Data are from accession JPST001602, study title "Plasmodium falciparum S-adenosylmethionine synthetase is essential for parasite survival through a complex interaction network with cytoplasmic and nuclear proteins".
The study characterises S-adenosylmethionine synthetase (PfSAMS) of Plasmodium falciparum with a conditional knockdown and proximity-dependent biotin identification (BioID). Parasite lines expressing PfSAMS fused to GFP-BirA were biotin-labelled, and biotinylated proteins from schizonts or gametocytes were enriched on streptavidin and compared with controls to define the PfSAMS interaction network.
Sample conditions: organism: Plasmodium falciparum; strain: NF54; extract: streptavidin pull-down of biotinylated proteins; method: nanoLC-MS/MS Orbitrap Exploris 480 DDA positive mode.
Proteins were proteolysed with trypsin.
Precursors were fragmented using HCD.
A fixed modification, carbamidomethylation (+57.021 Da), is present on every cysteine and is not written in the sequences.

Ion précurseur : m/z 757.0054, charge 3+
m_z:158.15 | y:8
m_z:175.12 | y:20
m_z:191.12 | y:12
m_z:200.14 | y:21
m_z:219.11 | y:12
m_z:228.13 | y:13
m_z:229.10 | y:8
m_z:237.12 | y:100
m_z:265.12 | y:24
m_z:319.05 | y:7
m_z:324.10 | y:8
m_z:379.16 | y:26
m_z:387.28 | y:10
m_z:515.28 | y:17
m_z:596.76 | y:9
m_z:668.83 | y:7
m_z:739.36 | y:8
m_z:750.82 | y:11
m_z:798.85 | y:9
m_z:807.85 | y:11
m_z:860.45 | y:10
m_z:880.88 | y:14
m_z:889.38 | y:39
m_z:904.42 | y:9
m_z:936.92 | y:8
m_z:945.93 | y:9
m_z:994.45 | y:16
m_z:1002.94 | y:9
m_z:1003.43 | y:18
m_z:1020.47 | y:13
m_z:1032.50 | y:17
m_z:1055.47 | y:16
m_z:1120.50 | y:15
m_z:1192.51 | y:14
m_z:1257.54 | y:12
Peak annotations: a2+ at 237.12, y14++ at 889.38, b3+ at 379.16, b2+ at 265.12, internal-NI-CO at 200.14, y1+ at 175.12, b8-H2O+ at 994.45, y9+ at 1120.50, y14-NH3++ at 880.88, internal-NI at 228.13, y10+ at 1257.54, y13++ at 807.85, y12++ at 750.82, y3+ at 387.28, y7+ at 904.42, y16++ at 1002.94, y15++ at 945.93, y13-H2O++ at 798.85, y15-H2O++ at 936.92
Likeliest peptide: TYNIYNNEHTDQCNDVIR - 99%
Modified residues: only the fixed ones | Calculated monoisotopic mass: 2267.9866 Da | Matched intensity: 67% | Bond coverage: 10 of 17 | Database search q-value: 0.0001 | Stretches of unproven order: T1-Y2, N7-E8, T10-D11, Q12-D15, V16-I17